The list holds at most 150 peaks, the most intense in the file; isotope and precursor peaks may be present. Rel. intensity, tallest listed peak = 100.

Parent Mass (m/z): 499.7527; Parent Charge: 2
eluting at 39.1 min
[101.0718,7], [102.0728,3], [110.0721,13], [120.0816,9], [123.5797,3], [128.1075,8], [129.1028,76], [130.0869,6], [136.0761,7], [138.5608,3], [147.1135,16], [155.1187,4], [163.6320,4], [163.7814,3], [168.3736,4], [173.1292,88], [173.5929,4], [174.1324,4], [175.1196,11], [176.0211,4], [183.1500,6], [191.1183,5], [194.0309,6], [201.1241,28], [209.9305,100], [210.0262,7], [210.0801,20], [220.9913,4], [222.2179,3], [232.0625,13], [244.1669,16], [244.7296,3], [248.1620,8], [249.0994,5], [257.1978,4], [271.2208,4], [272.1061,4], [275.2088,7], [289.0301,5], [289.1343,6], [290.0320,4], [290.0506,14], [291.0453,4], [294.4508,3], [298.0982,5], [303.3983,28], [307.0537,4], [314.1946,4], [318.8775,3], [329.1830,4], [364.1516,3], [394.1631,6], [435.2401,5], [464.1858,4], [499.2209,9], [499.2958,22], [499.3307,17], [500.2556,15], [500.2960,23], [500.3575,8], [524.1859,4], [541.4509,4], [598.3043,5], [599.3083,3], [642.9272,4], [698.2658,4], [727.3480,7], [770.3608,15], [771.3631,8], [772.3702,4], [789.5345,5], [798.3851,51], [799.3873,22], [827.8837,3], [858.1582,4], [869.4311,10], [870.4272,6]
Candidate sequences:
- TVAEYC(+57.02)KK | 0.99
Modifications: carbamidomethylation on C6; Elemental formula: C43H71N11O14S; Monoisotopic mass: 997.4903 Da; Share of listed intensity explained: 40%; Cleavages seen: 6 of 7; Observed mass: 997.491 Da; Peptide ends: one end was not made by the enzyme
Fragment assignments: 147.11 y1; 275.21 y2; 435.24 y3; 598.30 y4; 727.35 y5; 798.39 y6; 201.12 b2; 129.10 y1-H2O; 130.09 y1-NH3; 257.20 y2-H2O; 173.13 a2; 244.17 a3; 364.15 int. AEY; 524.19 int. AEYC(+57.02); 136.08 imm. Y; 174.13 a2 13C; 599.31 y4 13C; 799.39 y6 13C

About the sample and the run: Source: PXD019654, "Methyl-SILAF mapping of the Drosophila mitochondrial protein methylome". Source organism: Drosophila melanogaster. Peptides were generated by digestion with trypsin. Fragmentation type: HCD.